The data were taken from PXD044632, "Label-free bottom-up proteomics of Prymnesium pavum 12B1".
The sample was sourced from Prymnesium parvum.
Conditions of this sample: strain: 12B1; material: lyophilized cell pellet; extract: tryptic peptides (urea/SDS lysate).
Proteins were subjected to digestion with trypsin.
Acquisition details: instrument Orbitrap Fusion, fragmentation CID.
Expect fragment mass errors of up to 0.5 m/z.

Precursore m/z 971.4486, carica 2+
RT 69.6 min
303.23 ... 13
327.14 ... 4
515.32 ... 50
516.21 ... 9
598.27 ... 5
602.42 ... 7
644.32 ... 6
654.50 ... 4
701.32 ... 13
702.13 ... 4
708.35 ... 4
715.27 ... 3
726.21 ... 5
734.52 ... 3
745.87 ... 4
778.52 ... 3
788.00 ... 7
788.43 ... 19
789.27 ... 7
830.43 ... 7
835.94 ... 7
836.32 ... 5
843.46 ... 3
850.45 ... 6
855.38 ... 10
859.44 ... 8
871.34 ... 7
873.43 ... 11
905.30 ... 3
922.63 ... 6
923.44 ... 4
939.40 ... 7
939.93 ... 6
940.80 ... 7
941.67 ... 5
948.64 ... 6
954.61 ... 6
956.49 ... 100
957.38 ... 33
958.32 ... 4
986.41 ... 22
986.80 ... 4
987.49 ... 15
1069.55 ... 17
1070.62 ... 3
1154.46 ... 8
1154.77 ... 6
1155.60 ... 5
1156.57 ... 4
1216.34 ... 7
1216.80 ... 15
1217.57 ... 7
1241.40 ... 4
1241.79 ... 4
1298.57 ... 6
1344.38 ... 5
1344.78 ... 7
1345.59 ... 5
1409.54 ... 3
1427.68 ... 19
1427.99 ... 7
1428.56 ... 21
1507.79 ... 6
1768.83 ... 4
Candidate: SAIYYQM[+15.9949]LPASGEPDQR (prob. 99%)
Formula: C84H128N22O29S | Error: -5.8 ppm | From protein: CSC1/OSCA1-like cytosolic domain-containing protein (AB1Y20_010460, A0AB34IPL9) | Protein positions: 303-319 | Measured neutral mass: 1940.883 Da | Order taken from the database: S1-I3, P14-D15, Q16-R17
Ion assignments: 303.23 [y2]; 515.32 [y4]; 516.21 [y4 iso1]; 598.27 [b5]; 644.32 [y5]; 701.32 [y6]; 702.13 [y6 iso1]; 708.35 [b6-H2O]; 788.43 [y7]; 789.27 [y7 iso1]; 835.94 [y14^2+]; 855.38 [b7-H2O]; 859.44 [y8]; 873.43 [b7]; 939.40 [y9-NH3]; 956.49 [y9]; 957.38 [y9 iso1]; 986.41 [b8]; 1069.55 [y10]; 1070.62 [y10 iso1]; 1154.46 [b10]; 1216.80 [y11]; 1298.57 [b12]; 1344.78 [y12]; 1345.59 [y12 iso1]; 1427.68 [b13]